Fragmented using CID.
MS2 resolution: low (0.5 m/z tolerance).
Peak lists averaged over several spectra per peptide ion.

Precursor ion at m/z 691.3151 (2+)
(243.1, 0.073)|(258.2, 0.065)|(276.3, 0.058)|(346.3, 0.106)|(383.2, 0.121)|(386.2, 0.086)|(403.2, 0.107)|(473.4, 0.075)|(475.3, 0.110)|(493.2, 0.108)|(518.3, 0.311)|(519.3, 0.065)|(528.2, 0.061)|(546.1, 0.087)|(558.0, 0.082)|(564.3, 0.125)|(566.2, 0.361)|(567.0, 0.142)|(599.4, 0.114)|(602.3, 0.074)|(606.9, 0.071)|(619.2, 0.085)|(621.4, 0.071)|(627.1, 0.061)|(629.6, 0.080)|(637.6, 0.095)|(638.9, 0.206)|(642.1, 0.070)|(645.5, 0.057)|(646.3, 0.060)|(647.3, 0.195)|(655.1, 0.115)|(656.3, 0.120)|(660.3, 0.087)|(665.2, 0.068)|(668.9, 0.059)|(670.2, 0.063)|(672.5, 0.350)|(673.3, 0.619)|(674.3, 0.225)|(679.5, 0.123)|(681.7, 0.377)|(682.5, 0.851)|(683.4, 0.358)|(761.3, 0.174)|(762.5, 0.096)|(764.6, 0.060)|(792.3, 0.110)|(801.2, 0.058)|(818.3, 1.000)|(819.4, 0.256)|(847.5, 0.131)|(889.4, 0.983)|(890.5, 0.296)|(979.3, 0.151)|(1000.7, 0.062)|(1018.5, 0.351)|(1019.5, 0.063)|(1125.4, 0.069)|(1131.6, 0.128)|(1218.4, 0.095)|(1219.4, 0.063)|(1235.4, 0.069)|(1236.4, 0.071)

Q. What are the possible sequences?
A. YSLEAGNEDQQK
Confidence in the match: almost certain

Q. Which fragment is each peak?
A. y7 at 818.3; y8 at 889.4; p-H2O(2+) at 682.5; y10(2+) at 566.2; y9 at 1018.5; y4 at 518.3; y8 M+1 at 890.5; y7 M+1 at 819.4; y5 at 647.3; y6 at 761.3; b9 at 979.3; y10 at 1131.6; b5 at 564.3; b4-H2O at 475.3; b4 at 493.2; y3 at 403.2; b3-H2O at 346.3; b11-NH3 or y11 at 1218.4; y3-NH3 at 386.2; b6 at 621.4; b11 at 1235.4; y2-NH3 at 258.2; y4 M+1 at 519.3; y9 M+1 at 1019.5

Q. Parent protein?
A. Pre-mRNA-splicing factor prp1 (prp1, Q12381), residues 853 to 864.

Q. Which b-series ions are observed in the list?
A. b4, b5, b6, b9 and b11.

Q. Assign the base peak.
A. Ion: y7. m/z: 818.3. Corresponds to the last 7 residues (GNEDQQK), charge 1+.

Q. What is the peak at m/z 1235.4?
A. Peak at m/z 1235.4, assigned b11: the first 11 residues (YSLEAGNEDQQ), charge 1+.